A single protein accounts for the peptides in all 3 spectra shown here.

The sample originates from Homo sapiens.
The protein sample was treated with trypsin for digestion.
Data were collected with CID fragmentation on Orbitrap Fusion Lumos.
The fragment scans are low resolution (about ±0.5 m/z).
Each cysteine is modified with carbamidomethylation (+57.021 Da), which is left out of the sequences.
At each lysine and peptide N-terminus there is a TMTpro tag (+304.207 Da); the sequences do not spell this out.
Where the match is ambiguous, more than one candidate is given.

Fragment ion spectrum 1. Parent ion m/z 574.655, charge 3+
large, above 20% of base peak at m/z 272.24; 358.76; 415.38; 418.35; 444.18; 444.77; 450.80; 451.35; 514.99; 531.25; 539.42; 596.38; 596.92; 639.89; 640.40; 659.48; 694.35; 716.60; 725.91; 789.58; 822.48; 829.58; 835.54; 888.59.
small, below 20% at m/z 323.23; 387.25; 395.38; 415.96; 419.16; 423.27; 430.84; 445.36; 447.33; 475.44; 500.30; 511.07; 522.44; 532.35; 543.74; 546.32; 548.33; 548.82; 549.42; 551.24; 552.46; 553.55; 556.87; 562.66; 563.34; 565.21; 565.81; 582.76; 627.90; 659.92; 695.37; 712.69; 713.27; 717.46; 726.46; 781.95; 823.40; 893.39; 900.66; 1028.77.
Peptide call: VQIALAQYSGDPR [confident]
Annotated peaks: 272.24 y2 | 387.25 y3 | 444.18 y4 | 531.25 y5 | 694.35 y6 | 822.48 y7 | 893.39 y8 | 447.33 y8 2+ | 539.42 y10 2+ | 323.23 b3 2+ | 716.60 b4 | 829.58 b5 | 900.66 b6 | 450.80 b6 2+ | 1028.77 b7 | 514.99 b7 2+ | 639.89 b9 2+ | 725.91 b11 2+ | 695.37 y6 iso1 | 717.46 b4 iso1 | 823.40 y7 iso1

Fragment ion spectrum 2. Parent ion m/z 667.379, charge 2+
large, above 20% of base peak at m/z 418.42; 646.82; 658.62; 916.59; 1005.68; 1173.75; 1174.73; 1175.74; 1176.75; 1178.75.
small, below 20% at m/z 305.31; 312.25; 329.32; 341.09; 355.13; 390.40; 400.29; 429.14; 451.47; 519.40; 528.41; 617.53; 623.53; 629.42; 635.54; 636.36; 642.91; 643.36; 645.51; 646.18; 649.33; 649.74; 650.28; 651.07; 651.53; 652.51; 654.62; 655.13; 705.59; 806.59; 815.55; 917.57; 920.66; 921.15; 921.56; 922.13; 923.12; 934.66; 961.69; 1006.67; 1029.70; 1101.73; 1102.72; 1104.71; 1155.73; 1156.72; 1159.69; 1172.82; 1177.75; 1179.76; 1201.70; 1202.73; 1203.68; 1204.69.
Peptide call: ITWTQAPGR [confident]
Annotated peaks: 329.32 y3 | 400.29 y4 | 528.41 y5 | 629.42 y6 | 815.55 y7 | 916.59 y8 | 418.42 b1 | 519.40 b2 | 705.59 b3 | 806.59 b4 | 934.66 b5 | 1005.68 b6 | 1102.72 b7 | 1159.69 b8 | 312.25 y3-NH3 | 390.40 a1 | 658.62 prec-H2O 2+ | 1006.67 b6 iso1

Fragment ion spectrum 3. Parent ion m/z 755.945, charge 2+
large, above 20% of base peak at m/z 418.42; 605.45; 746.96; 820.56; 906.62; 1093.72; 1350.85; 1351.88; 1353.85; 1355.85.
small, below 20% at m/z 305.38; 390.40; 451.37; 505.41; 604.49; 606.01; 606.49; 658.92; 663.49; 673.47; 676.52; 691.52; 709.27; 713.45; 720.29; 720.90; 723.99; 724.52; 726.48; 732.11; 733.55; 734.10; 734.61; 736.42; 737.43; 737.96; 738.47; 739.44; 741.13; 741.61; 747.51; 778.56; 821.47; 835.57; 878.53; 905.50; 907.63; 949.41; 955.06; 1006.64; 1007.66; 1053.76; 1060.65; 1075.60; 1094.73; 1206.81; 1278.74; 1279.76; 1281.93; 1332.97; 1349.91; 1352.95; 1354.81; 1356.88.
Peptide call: LSWSGAPGK [confident]
Annotated peaks: 451.37 y1 | 605.45 y3 | 676.52 y4 | 733.55 y5 | 820.56 y6 | 1006.64 y7 | 1093.72 y8 | 418.42 b1 | 505.41 b2 | 691.52 b3 | 778.56 b4 | 835.57 b5 | 906.62 b6 | 1060.65 b8 | 1075.60 y8-H2O | 673.47 b3-H2O | 390.40 a1 | 663.49 a3 | 746.96 prec-H2O 2+ | 821.47 y6 iso1 | 907.63 b6 iso1 | 1007.66 y7 iso1 | 1094.73 y8 iso1

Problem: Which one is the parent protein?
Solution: Collagen alpha-1(XII) chain (COL12A1, Q99715).